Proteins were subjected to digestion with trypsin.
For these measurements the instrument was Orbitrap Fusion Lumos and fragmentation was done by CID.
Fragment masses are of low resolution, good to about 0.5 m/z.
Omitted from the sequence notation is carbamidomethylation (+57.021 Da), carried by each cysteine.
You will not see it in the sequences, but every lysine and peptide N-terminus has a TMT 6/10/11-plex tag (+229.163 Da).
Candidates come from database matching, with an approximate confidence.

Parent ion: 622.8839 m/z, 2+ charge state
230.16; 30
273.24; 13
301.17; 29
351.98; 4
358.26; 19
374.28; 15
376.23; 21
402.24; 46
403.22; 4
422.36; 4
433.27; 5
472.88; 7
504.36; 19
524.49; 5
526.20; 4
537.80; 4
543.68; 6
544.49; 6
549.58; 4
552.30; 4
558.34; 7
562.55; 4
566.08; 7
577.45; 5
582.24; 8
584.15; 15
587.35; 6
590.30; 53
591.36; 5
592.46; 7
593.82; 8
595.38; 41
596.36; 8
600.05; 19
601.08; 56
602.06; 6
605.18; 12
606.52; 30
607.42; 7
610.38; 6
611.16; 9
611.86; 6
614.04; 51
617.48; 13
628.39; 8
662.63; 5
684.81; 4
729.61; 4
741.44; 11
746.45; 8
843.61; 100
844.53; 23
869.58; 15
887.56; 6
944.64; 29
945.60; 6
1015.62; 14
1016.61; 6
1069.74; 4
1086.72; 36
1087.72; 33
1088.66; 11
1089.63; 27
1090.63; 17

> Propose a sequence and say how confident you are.
- ATPEIQK | 99%

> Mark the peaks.
273.24: a1, 301.17: b1, 358.26: y1-H2O, 374.28: a2, 376.23: y1, 402.24: b2, 403.22: b2 isotope, 422.36: y5++, 472.88: y6++, 504.36: y2, 610.38: b4-H2O, 614.04: parent-H2O++, 617.48: y3, 628.39: b4, 741.44: b5, 746.45: y4, 843.61: y5, 844.53: y5 isotope, 869.58: b6, 944.64: y6, 945.60: y6 isotope